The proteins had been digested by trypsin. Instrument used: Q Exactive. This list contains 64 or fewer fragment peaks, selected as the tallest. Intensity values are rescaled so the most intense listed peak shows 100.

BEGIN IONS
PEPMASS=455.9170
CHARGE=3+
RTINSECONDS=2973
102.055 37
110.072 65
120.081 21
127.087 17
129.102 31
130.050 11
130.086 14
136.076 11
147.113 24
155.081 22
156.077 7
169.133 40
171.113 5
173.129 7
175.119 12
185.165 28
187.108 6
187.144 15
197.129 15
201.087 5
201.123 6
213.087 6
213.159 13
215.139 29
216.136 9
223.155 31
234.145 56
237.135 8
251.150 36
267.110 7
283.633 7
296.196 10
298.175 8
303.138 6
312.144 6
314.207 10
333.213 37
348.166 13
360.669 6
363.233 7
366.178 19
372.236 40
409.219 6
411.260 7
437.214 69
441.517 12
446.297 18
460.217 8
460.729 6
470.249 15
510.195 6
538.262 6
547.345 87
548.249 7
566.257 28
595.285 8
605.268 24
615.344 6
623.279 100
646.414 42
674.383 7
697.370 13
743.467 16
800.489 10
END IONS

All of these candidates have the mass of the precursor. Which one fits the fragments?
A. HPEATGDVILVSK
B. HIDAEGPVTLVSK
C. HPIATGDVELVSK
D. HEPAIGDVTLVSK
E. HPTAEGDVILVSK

Candidate B, HIDAEGPVTLVSK. Compare the matched b and y ions: 5 for A, 18 for B, 5 for C, 9 for D and 5 for E.

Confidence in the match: 0.99
Fragment assignments:
102.055	immonium E
110.072	immonium H
127.087	internal GP-CO
129.102	y1-H2O
130.086	y1-NH3
147.113	y1
155.081	internal GP
169.133	internal PV-CO
173.129	internal VT-CO
185.165	internal LV-CO
187.108	internal VS
197.129	internal PV
201.087	internal AE
201.123	internal VT
213.159	internal LV
215.139	y4-NH3 2+
216.136	y2-H2O
223.155	a2
234.145	y2
251.150	b2
283.633	b5 2+
296.196	internal VTL-H2O
298.175	internal PVT
303.138	b6-H2O 2+
312.144	b6 2+
314.207	internal VTL
333.213	y3
348.166	b3-H2O
360.669	b7 2+
363.233	y7-H2O 2+
366.178	b3
372.236	y7 2+
409.219	a4
411.260	internal PVTL
437.214	b4
446.297	y4
460.729	b9 2+
538.262	a5
547.345	y5
548.249	b5-H2O
566.257	b5
595.285	a6
605.268	b6-H2O
623.279	b6
646.414	y6
743.467	y7
800.489	y8